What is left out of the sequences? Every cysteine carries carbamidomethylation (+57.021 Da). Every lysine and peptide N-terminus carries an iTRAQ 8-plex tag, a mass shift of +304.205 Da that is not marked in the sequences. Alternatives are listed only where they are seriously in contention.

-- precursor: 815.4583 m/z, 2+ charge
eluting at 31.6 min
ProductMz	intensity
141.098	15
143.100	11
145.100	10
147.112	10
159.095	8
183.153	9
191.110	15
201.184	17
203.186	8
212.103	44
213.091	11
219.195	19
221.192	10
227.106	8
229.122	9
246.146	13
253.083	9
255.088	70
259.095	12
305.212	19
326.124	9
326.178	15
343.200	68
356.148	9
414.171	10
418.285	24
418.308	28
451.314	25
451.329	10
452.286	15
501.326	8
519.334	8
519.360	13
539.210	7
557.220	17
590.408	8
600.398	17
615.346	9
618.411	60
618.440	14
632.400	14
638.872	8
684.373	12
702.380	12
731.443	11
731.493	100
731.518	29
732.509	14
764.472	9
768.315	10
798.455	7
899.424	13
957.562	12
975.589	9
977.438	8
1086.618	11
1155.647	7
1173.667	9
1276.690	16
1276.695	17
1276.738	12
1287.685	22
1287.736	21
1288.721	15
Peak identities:
- 246.146: y2+ +NI
- 343.200: y3+ +P
- 899.424: y8+
- 618.411: b3+ +LTV
- 731.493: b4+ +I
- 1086.618: b7+ +PEE
- 1173.667: b8+ +S
- 1287.685: b9+ +N
- 229.122: y2-NH3+
- 501.326: b2-H2O+
- 600.398: b3-H2O+
- 1155.647: b8-H2O+
- 590.408: a3+
- 356.148: internal PEE
- 557.220: internal PEESN
- 305.212: whole tag
Match: LTVIPEESNPNI
Confidence: 99%
Not ruled out: n/a
Explained intensity: 35%
Organism: Arachis hypogaea
Neutral mass: 1628.902 Da
Order not shown by the fragments: L1-V3, P5-E7, N11-I12

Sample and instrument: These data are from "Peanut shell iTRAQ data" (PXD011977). This sample is of Arachis hypogaea origin. Experimental condition: run type: fraction series; material: shell; extract: high-pH reversed-phase peptide fraction; itraq channels: mixed treatment conditions. The digest was prepared with trypsin. The data come from TripleTOF 5600.